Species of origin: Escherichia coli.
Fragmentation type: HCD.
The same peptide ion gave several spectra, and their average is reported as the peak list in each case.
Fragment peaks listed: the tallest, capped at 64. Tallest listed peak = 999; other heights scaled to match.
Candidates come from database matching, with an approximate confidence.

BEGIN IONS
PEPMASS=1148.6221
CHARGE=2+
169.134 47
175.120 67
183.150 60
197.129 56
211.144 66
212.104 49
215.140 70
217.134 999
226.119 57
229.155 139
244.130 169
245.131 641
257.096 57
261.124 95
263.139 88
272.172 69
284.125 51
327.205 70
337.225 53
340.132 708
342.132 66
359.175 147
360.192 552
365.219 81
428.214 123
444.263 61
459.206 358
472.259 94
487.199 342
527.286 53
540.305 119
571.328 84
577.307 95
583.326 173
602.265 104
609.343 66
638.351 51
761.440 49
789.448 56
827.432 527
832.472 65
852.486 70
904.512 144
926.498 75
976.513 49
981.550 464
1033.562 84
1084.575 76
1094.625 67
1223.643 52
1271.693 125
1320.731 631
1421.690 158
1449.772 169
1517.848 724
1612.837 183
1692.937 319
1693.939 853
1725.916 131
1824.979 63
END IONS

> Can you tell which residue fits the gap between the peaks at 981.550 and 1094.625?
The gap equals 113.075 and corresponds to leucine or isoleucine (L/I), which has a residue mass of 113.084.

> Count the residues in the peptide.
The peptide is 20 residues long.

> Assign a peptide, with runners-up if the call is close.
MLNIVLYEPEIPPNTGNIIR, 99%

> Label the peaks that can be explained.
175.12 (y1), 981.55 (y9), 1094.63 (y10), 1320.73 (y12), 1449.77 (y13), 1612.84 (y14), 1725.92 (y15), 1824.98 (y16), 245.13 (b2), 359.18 (b3), 472.26 (b4), 571.33 (b5), 976.51 (b8), 217.13 (a2), 444.26 (a4), 327.21 (internal-NIV)

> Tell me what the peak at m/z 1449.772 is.
m/z 1449.772 is identified as y13, representing the last 13 residues (EPEIPPNTGNIIR), charge 1+.

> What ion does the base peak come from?
m/z 217.134 is identified as a2, representing the first 2 residues (ML), charge 1+, minus CO.

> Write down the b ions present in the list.
b2, b3, b4, b5 and b8.